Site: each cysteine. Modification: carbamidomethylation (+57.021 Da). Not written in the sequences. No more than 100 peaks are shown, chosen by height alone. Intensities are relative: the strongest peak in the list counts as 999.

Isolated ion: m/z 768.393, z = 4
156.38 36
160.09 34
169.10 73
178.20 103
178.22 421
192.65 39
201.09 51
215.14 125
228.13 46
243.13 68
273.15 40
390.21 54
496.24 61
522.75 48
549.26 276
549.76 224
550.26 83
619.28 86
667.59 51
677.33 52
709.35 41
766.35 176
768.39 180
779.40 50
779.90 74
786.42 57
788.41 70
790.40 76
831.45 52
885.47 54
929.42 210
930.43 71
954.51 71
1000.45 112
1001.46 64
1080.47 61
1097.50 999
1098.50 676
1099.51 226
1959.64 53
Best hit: EIAEAYLGK(gg)TVTNAVVTVPAYFNDSQR
Match confidence: fairly high
Competing matches: -
Modifications: a diglycine remnant of ubiquitin on K9
Molecular formula: C136H212N36O45
Calculated mass: 3069.5407 Da
Intensity explained: 78%
Cleavages seen: 9 of 26
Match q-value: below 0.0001
Taxon: Homo sapiens
Peak identities:
m/z 169.10: int(PA)
m/z 201.09: int(AE)
m/z 215.14: a2
m/z 243.13: b2
m/z 390.21: y3
m/z 496.24: b5-H2O
m/z 549.26: y9++
m/z 549.76: y9++ isotope
m/z 550.26: y9++ 2nd isotope
m/z 619.28: y5
m/z 766.35: y6
m/z 768.39: prec++++
m/z 779.40: b14-H2O++
m/z 779.90: b14-NH3++
m/z 788.41: b14++
m/z 790.40: b7
m/z 929.42: y7
m/z 930.43: y7 isotope
m/z 1000.45: y8
m/z 1001.46: y8 isotope
m/z 1080.47: y9-NH3
m/z 1097.50: y9
m/z 1098.50: y9 isotope
m/z 1099.51: y9 2nd isotope

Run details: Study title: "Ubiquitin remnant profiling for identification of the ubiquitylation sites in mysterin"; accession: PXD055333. The sample originates from Homo sapiens. Digestion enzyme: trypsin. Instrument: Orbitrap Fusion Lumos (fragmentation by HCD).